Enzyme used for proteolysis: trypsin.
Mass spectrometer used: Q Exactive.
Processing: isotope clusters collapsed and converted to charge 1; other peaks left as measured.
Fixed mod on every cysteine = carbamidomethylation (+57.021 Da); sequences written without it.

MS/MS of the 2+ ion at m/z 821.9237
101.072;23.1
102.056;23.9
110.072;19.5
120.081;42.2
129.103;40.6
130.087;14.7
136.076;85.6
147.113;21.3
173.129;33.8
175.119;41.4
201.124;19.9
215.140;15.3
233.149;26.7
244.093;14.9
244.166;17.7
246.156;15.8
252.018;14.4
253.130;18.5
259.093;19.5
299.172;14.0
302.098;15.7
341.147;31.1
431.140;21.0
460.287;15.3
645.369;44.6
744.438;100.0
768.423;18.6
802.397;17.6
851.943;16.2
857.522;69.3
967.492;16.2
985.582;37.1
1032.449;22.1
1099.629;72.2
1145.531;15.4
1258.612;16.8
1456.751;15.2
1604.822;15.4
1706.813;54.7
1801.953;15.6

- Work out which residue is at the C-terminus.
  R, that is, arginine.

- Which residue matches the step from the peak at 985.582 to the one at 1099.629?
  That is a gap of 114.047, so it matches asparagine (N) (residue mass 114.043).

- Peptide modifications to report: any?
  Nope.

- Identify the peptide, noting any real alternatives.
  {"GDEELNQIVNATIAR": "99%"}

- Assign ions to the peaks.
  101.072: imm. Q, 102.056: imm. E, 175.119: y1, 246.156: y2, 302.098: b3, 431.140: b4, 460.287: y4, 645.369: y6, 744.438: y7, 857.522: y8, 985.582: y9, 1099.629: y10

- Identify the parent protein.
  Histone H2A (Tb07.33N13.260, Q582M3), residues 142 to 156.

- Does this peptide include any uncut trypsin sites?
  No, none.

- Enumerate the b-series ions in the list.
  b3 and b4.